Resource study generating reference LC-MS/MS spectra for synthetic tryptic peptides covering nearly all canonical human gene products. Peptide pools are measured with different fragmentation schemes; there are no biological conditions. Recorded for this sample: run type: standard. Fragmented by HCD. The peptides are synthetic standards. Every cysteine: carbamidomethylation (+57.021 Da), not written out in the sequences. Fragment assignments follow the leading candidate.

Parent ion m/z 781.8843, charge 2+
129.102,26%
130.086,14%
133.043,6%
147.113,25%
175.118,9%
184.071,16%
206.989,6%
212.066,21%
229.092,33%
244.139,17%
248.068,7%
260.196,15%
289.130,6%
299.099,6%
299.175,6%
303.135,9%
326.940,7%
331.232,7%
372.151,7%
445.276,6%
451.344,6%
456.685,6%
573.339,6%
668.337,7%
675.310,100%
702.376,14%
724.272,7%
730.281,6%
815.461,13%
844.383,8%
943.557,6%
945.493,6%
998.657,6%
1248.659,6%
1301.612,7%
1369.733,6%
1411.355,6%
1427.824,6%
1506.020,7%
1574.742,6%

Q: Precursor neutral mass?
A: The neutral mass is 1561.754 Da, from (m/z − 1.00728) × 2.

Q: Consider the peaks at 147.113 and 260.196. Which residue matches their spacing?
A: The gap amounts to 113.083; the matching residue is leucine or isoleucine (L/I) at residue mass 113.084.

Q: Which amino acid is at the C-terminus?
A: K, lysine.

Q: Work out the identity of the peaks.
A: 147.113 is y1 +K, 260.196 is y2 +L, 331.232 is y3 +A, 445.276 is y4 +N, 573.339 is y5 +Q, 702.376 is y6 +E, 815.461 is y7 +L, 943.557 is y8 +K, 229.092 is b2 +NN, 129.102 is y1-H2O, 130.086 is y1-NH3, 212.066 is b2-NH3, 299.099 is b3-NH3, 372.151 is internal EQN, 133.043 is C(cam) immonium

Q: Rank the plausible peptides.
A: NNSGSCKLEQNALK (99%)

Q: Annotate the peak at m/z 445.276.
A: m/z 445.276 is assigned as y4, that is, the last 4 residues (NALK), charge 1+.

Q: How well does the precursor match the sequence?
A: The computed m/z is 781.8832; the error is therefore +1.4 ppm.

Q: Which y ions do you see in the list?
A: y1, y2, y3, y4, y5, y6, y7 and y8.

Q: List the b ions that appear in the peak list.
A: b2.